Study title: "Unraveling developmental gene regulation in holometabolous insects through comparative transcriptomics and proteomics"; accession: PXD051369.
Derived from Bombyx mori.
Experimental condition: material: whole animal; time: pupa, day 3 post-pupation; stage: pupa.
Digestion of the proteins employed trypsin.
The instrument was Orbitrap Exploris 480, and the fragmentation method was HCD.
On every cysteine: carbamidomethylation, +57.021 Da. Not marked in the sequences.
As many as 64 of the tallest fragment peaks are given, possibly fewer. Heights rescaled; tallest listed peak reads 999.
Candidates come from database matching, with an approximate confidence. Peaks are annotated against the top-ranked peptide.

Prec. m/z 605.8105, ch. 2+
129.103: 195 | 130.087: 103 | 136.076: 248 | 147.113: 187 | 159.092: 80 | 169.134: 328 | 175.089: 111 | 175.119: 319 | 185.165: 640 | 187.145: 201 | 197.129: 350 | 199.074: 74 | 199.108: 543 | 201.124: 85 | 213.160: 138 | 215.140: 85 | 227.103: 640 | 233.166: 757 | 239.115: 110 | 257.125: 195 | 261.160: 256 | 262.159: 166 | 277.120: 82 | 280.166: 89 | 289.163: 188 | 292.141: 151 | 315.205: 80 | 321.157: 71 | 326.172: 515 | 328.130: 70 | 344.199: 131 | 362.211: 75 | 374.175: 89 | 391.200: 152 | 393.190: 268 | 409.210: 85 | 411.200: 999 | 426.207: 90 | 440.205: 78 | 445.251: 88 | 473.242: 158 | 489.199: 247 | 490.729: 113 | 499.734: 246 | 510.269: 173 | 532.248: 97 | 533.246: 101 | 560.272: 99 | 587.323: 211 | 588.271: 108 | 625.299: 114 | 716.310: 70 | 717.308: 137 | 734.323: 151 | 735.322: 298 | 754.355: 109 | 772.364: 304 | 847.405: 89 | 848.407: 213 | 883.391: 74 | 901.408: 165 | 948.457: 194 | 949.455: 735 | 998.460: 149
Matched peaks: [(257.125, "y2 +HT"), (411.200, "y4 +PG"), (510.269, "y5 +V"), (625.299, "y6 +D"), (772.364, "y7 +F"), (901.408, "y8 +E"), (998.460, "y9 +P"), (499.734, "y9 2+"), (213.160, "b2 +VI"), (239.115, "y2-H2O"), (393.190, "y4-H2O"), (754.355, "y7-H2O"), (883.391, "y8-H2O"), (490.729, "y9-H2O 2+"), (185.165, "a2"), (292.141, "int. PGH"), (374.175, "int. PEF"), (489.199, "int. PEFD"), (588.271, "int. PEFDV")]
Best match: VIPEFDVPGHT
Estimated confidence: confident
Modifications: none; Formula: C56H83N13O17; Precursor error: +2.9 ppm; Bonds covered: 7 of 10; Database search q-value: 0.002; Peptide ends: one end was not made by the enzyme